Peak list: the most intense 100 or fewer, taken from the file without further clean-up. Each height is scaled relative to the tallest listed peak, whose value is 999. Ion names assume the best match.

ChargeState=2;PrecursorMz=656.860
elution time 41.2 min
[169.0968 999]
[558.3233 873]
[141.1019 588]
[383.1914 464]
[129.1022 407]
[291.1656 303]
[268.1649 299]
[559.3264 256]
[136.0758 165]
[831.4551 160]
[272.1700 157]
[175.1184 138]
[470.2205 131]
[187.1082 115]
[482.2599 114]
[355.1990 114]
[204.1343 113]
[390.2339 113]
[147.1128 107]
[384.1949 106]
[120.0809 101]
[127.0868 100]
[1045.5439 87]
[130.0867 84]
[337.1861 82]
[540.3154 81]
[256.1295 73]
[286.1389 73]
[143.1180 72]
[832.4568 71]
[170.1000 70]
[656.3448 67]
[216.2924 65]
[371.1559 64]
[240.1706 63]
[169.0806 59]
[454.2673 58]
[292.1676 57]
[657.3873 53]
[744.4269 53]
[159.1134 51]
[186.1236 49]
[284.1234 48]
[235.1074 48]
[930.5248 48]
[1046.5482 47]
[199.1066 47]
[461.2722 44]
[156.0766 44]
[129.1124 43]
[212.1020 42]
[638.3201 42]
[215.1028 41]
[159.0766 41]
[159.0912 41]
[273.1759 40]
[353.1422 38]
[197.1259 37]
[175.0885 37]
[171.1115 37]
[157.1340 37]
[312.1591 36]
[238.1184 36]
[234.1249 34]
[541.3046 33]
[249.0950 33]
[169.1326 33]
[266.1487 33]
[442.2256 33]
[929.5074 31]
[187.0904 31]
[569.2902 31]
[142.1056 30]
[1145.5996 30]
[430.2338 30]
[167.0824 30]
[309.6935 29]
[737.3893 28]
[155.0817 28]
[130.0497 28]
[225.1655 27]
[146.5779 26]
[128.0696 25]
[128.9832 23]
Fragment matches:
169.0968  b2
558.3233  y6
141.1019  a2
383.1914  b4
129.1022  y1-H2O
291.1656  y3
268.1649  b3
559.3264  y6 iso1
831.4551  y9
187.1082  y2-NH3
482.2599  b5
355.1990  a4
204.1343  y2
390.2339  y4
147.1128  y1
384.1949  b4 iso1
1045.5439  y11
130.0867  y1-NH3
540.3154  y6-H2O
286.1389  int. AVD
143.1180  int. AV-CO
832.4568  y9 iso1
170.1000  b2 iso1
240.1706  a3
454.2673  a5
292.1676  y3 iso1
744.4269  y8
186.1236  y2-H2O
930.5248  y10
1046.5482  y11 iso1
461.2722  y5
215.1028  int. VD
197.1259  int. VP
171.1115  int. AV
169.1326  int. VP-CO
569.2902  b6
142.1056  a2 iso1
What it could be:
  PAVDVSSVPAVSGK (prob. 99%)
Mods: none
Molecular formula: C57H97N15O20
Matched intensity: 72%
Cleavages seen: 11 of 13
Precursor neutral mass: 1311.705 Da
Order not shown by the fragments: P1-A2, S7-V8

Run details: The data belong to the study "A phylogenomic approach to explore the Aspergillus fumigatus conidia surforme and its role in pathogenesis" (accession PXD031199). Digested with trypsin. Tandem mass spectra were obtained on Q Exactive HF.